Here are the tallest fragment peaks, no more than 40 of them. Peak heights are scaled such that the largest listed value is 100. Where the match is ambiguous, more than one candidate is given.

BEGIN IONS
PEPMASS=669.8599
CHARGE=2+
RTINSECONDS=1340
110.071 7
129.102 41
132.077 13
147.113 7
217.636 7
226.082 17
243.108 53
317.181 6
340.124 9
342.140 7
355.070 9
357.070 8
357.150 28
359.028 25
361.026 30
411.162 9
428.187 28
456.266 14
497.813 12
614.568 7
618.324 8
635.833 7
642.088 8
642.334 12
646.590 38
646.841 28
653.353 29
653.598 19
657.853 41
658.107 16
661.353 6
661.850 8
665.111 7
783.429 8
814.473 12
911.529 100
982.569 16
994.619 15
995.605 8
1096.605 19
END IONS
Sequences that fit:
1. NQNAPPATRIEK - 90%
Mass error: +0.1 ppm
Precursor neutral mass: 1337.705 Da
Order not shown by the fragments: N1-Q2, P6-E11
Fragment ions: y1-H2O = 129.102; y1 = 147.113; b2-NH3 = 226.082; b2 = 243.108; b3-NH3 = 340.124; b3 = 357.150; b4-NH3 = 411.162; b4 = 428.187; y8++ = 456.266; prec-NH3++ = 661.353; prec-NH3++ 13C = 661.850; y7 = 814.473; y8 = 911.529; y9 = 982.569; y10 = 1096.605

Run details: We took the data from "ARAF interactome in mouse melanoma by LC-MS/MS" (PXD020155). Origin (species): Mus musculus. Digestion of the proteins employed trypsin. Spectra were acquired by HCD fragmentation; the instrument was Q Exactive HF-X.